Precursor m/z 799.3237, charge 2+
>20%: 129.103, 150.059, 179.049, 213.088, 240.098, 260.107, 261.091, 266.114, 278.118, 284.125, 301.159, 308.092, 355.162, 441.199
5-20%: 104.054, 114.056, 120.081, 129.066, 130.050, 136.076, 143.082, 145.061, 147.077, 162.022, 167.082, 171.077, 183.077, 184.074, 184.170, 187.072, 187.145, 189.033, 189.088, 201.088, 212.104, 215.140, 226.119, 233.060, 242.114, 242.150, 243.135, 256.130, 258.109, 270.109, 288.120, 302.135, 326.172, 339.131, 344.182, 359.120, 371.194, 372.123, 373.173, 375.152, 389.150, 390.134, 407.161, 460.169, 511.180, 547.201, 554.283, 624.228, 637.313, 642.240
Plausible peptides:
1. [Acetyl]-ASTADGDMGETLEQM	99%
Modifications: acetylation on the N-terminus | Formula: C62H100N16O29S2 | Error: +2.8 ppm | Intensity explained: 46% | Bonds covered: 7 of 14 | From protein: Lysophospholipid acyltransferase 5 (Lpcat3, Q91V01) | Location: 2-16 | Neutral mass: 1596.633 Da
Ion assignments:
- 284.125: b3-H2O
- 355.162: b4-H2O
- 260.107: y2-H2O
- 261.091: y2-NH3
- 278.118: y2
- 150.059: y1
- 288.120: internal-TAD
- 302.135: b3
- 373.173: b4
- 375.152: internal-STAD
- 114.056: b1
- 326.172: internal-ETL-H2O
- 201.088: b2
- 390.134: y3-NH3
- 270.109: internal-TAD-H2O
- 344.182: internal-ETL
- 642.240: b7-H2O
- 389.150: y3-H2O
- 104.054: imm M
- 183.077: b2-H2O
- 359.120: internal-ADGD
- 371.194: internal-LEQ
- 407.161: y3

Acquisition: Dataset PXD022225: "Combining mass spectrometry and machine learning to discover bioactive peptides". Sample origin: Mus musculus. Peptidome map of seven metabolically active mouse tissues (liver, muscle, ileum, brain, pancreas, epididymal and subcutaneous fat) from four diabetes-research mouse groups: leptin receptor-deficient db/db versus db/+ on C57BL/KS, and C57BL/6J on low-fat versus high-fat diet, with 12 animals per group. The data were used to train a machine learning model that ranks candidate bioactive peptides, some of which were then tested for function. Heat-stabilized tissue extracted with 0.5% acetic acid or 6 M urea, 10 kDa MWCO filtration, C8 StageTips, no reduction/alkylation; nano-LC C18 160 min gradient on Q Exactive/QE HF, top6 HCD DDA. A protease was not used on the sample before the peptides were measured. Fragmented by HCD.